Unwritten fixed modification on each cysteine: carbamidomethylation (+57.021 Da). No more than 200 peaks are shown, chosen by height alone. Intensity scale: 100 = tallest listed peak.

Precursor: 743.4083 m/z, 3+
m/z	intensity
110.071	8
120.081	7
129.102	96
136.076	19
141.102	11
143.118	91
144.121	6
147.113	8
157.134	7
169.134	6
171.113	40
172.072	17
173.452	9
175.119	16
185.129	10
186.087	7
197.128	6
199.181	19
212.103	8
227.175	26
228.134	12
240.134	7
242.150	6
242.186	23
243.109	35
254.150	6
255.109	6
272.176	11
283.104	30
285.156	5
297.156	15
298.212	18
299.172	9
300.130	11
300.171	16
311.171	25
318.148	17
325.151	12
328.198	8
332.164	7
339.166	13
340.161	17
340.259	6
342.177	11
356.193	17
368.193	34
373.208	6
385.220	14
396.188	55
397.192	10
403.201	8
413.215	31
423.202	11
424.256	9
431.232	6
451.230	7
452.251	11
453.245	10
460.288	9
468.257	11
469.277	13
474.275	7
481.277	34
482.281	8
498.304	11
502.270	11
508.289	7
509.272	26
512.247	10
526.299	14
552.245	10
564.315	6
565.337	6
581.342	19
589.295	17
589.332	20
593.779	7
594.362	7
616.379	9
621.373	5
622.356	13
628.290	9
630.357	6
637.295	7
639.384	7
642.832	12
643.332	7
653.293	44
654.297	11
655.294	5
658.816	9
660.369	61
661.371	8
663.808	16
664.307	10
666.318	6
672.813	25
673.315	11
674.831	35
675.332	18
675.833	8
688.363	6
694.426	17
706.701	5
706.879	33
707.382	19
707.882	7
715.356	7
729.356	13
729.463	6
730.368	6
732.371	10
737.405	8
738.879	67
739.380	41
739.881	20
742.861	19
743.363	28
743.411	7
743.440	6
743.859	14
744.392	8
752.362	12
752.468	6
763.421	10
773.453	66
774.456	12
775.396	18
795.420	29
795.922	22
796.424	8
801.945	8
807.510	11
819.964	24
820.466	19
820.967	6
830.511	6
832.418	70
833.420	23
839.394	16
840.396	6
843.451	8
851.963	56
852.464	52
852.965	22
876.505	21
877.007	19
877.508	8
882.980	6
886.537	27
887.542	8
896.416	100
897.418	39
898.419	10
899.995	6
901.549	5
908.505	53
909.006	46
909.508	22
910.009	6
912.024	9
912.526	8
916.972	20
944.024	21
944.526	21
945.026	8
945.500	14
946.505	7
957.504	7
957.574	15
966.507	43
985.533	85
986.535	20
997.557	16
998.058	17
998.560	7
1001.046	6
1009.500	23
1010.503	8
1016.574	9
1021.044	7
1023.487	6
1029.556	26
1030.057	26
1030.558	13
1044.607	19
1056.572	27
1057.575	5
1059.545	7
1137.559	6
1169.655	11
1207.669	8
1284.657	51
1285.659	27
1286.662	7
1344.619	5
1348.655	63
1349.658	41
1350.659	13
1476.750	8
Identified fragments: 896.42 -> y8; 143.12 -> a2; 832.42 -> y8-CH4SO; 738.88 -> y13++; 1348.66 -> y12; 851.96 -> y15++; 396.19 -> b5-NH3; 908.51 -> y16++; 852.46 -> y15++ isotope; 1284.66 -> y12-CH4SO; 909.01 -> y16++ isotope; 653.29 -> y5; 1349.66 -> y12 isotope; 739.38 -> y13++ isotope; 171.11 -> b2; 897.42 -> y8 isotope; 243.11 -> GNA internal; 674.83 -> y12++; 706.88 -> y13-CH4SO++; 413.22 -> b5; 795.42 -> y14++; 1285.66 -> y12-CH4SO isotope; 1030.06 -> y19++ isotope; 509.27 -> b6-NH3; 1029.56 -> y19++; 819.96 -> y15-CH4SO++; 833.42 -> y8-CH4SO isotope; 1009.50 -> y9; 852.97 -> y15++ 2nd isotope; 909.51 -> y16++ 2nd isotope; 795.92 -> y14++ isotope; 876.51 -> y16-CH4SO++; 944.53 -> y17++ isotope; 944.02 -> y17++; 739.88 -> y13++ 2nd isotope; 707.38 -> y13-CH4SO++ isotope; 877.01 -> y16-CH4SO++ isotope; 820.47 -> y15-CH4SO++ isotope; 675.33 -> y12++ isotope; 298.21 -> AIL internal; 775.40 -> y7-CH4SO; 340.16 -> PNQ internal; 998.06 -> y19-CH4SO++ isotope; 356.19 -> NQI internal; 589.30 -> y5-CH4SO; 318.15 -> y5-H2O++; 175.12 -> y1; 839.39 -> y7; 997.56 -> y19-CH4SO++; 945.50 -> y9-CH4SO; 526.30 -> b6; 385.22 -> a5; 1350.66 -> y12 2nd isotope; 1030.56 -> y19++ 2nd isotope; 622.36 -> b7-NH3; 325.15 -> b4-NH3; 642.83 -> y12-CH4SO++; 752.36 -> y6; 228.13 -> b3; 468.26 -> KPNQ internal; 423.20 -> y3; 498.30 -> a6; 342.18 -> b4; 654.30 -> y5 isotope; 397.19 -> b5-NH3 isotope; 552.25 -> y4; 763.42 -> y14-CH4SO++; 453.25 -> PNQI internal; 898.42 -> y8 2nd isotope; 299.17 -> NAI internal; 912.02 -> y17-CH4SO++; 1010.50 -> y9 isotope; 912.53 -> y17-CH4SO++ isotope; 212.10 -> y3++; 796.42 -> y14++ 2nd isotope; 843.45 -> y15-NH3++; 945.03 -> y17++ 2nd isotope; 877.51 -> y16-CH4SO++ 2nd isotope; 737.41 -> precursor-H2O+++; 675.83 -> y12++ 2nd isotope; 1476.75 -> y13; 707.88 -> y13-CH4SO++ 2nd isotope; 1286.66 -> y12-CH4SO 2nd isotope; 508.29 -> b6-H2O; 998.56 -> y19-CH4SO++ 2nd isotope; 639.38 -> b7; 946.51 -> y9-CH4SO isotope; 743.41 -> precursor+++; 1021.04 -> y19-NH3++; 643.33 -> y12-CH4SO++ isotope; 730.37 -> y13-NH3++; 340.26 -> ILI internal; 666.32 -> y12-NH3++; 820.97 -> y15-CH4SO++ 2nd isotope; 1137.56 -> y10; 1001.05 -> y18++; 752.47 -> b8; 910.01 -> y16++ 3rd isotope; 840.40 -> y7 isotope; 900.00 -> y16-NH3++; 144.12 -> a2 isotope; 688.36 -> y6-CH4SO; 655.29 -> y5 2nd isotope; 285.16 -> IGN internal; 621.37 -> b7-H2O
Likeliest peptide: GIGNAILIKPNQIGSVTETM(ox)R
Chance of being right: 99%
Alternative assignments: none
Modified residues: oxidation on M20
Elemental formula: C95H166N28O31S
Calculated mass: 2227.1995 Da
Precursor mass error: +1.6 ppm
Matched intensity: 60%
Cleavages seen: 17 of 20
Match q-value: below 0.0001
Protein's organism: Sulfurospirillum multivorans
Precursor neutral mass: 2227.203 Da
Another precursor seems to contribute: DTIKHNQGEYSAIIAETIAR, charge 3, m/z 744.05; its peaks: 460.29 -> y4; 589.33 -> y5; 660.37 -> y6; 773.45 -> y7; 886.54 -> y8; 957.57 -> y9; 1023.49 -> b9; 1044.61 -> y10; 1207.67 -> y11; 1344.62 -> b12

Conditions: The study covers Sulfurospirillum multivorans and Sulfurospirillum cavolei NBRC 109482. Experimental condition: material: cells; extract: crude extract, short SDS gel cleanup. The enzyme used for digestion was trypsin. Mass spectrometer: Orbitrap Fusion. Fragmentation method: HCD.